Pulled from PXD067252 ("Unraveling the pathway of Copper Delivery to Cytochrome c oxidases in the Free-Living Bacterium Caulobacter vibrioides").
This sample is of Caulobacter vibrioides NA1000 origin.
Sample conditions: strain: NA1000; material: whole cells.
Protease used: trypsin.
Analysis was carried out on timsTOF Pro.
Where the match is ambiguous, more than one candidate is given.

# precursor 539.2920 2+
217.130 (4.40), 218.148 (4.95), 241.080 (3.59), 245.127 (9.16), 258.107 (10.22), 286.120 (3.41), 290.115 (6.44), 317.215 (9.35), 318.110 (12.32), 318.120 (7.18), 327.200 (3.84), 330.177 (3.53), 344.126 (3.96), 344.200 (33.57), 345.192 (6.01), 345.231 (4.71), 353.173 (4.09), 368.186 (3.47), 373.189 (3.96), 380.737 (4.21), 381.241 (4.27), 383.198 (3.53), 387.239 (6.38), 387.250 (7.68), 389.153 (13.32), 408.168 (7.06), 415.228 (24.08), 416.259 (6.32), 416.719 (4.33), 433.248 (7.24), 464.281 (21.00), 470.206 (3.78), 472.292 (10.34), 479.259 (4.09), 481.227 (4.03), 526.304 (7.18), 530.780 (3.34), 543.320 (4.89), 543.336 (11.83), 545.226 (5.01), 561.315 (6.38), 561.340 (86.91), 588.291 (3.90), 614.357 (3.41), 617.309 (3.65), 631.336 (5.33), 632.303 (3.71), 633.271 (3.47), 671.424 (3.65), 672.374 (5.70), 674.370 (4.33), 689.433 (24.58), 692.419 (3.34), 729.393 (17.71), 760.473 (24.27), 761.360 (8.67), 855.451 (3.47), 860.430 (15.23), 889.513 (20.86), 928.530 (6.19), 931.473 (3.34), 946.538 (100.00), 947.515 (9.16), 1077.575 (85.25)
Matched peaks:
  218.15 y2
  317.22 y3
  464.28 y4
  561.34 y5
  689.43 y6
  760.47 y7
  380.74 y7(2+)
  889.51 y8
  946.54 y9
  318.11 b3
  389.15 b4
  761.36 b7
  860.43 b8
  931.47 b9
  928.53 y9-H2O
  290.12 a3
  530.78 precursor-NH3(2+)
  1077.58 precursor
  245.13 int PF
  258.11 int GEA
  472.29 int KPFV
Possible sequences:
- MGEAKPFVAK [0.99]
Backbone bonds with an ion: 9 of 9
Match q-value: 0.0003
Protein match: Glycine--tRNA ligase beta subunit (glyS, A0A0H3C804)
Residues: 179-188
Protein's organism: Caulobacter vibrioides
Precursor neutral mass: 1076.569 Da
Peptide ends: one end was not made by the enzyme
Residues the ladder does not order: none